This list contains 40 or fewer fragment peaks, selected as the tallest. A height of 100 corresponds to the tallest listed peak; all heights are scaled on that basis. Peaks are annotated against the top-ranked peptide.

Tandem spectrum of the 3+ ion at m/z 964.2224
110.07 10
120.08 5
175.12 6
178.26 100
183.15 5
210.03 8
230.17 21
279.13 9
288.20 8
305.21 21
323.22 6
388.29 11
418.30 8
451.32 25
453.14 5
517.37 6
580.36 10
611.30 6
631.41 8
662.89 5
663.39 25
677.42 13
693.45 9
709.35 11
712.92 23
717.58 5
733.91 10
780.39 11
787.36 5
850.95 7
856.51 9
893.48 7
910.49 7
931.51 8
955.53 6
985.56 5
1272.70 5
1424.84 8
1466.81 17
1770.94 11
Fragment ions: y1 +K(tmtpro) at 451.32, y2 +E at 580.36, y3 +L at 693.45, y4 +Y at 856.51, y5 +E at 985.56, y8 +STV at 1272.70, y10 +PP at 1466.81, y10++ at 733.91, b4 at 709.35, b5 +A at 780.39, b6 +L at 893.48, b7++ +K(tmtpro) at 663.39, b8 +V at 1424.84, b8++ at 712.92, internal PPSTVE at 611.30, intact tag at 305.21
Plausible peptides: {"(tmtpro)-GMSEALK(tmtpro)VPPSTVEYLEK(tmtpro)": "99%"}
PTMs: a TMTpro tag on the N-terminus, a TMTpro tag on K7 and a TMTpro tag on K18 | Cleavages seen: 11 of 17 | Observed mass: 2889.645 Da

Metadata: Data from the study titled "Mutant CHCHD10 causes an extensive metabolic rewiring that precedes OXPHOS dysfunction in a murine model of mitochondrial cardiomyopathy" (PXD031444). Taxonomy: Mus musculus. The study asks how mutant CHCHD10 drives metabolic rewiring and the mitochondrial integrated stress response in the heart before bioenergetic failure. Heart tissue from CHCHD10 knock-in mutant mice and wild-type controls was profiled by proteomics. Recorded for this sample: material: heart. Protein digestion was performed with trypsin. Instrument: Orbitrap Fusion Lumos, HCD.